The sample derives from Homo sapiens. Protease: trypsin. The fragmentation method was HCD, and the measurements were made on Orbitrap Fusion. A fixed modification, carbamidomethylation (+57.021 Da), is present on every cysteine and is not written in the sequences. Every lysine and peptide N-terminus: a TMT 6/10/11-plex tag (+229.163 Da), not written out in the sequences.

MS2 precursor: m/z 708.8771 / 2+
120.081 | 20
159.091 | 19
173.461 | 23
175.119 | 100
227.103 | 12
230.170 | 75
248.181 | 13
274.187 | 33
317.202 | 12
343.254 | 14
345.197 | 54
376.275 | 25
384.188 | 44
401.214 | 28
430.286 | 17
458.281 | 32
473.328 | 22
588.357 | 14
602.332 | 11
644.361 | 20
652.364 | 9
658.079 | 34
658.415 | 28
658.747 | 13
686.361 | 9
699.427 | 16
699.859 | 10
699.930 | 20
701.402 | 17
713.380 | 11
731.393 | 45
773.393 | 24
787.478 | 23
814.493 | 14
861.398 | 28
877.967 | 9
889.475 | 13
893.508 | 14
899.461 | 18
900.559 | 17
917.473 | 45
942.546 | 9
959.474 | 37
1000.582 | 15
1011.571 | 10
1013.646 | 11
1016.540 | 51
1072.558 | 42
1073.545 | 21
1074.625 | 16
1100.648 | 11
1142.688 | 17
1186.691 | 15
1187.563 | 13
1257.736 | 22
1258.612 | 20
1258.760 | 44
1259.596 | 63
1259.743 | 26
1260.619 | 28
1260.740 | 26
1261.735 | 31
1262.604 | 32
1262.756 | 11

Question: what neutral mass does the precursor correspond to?
1415.740 Da = 2 × (m/z − 1.00728).

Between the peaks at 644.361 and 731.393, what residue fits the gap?
Measured gap 87.032 versus residue mass 87.032: a match to serine (S).

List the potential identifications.
1) DIWSWVPER | 99%

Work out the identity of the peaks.
imm(W) at 159.091, y1+ at 175.119, cleaved tag at 230.170, a1+ at 317.202, b1+ at 345.197, y3-NH3+ at 384.188, y3+ at 401.214, a2+ at 430.286, b2+ at 458.281, b3+ at 644.361, y5+ at 686.361, b4-H2O+ at 713.380, b4+ at 731.393, y6+ at 773.393, a5+ at 889.475, b5-H2O+ at 899.461, b5+ at 917.473, y7+ at 959.474, b6+ at 1016.540, y8+ at 1072.558
Probably mixed in: LTTLELLEVR [z=2] - y2+ at 274.187, b5+ at 787.478, b6+ at 900.559, b7+ at 1013.646, b8+ at 1142.688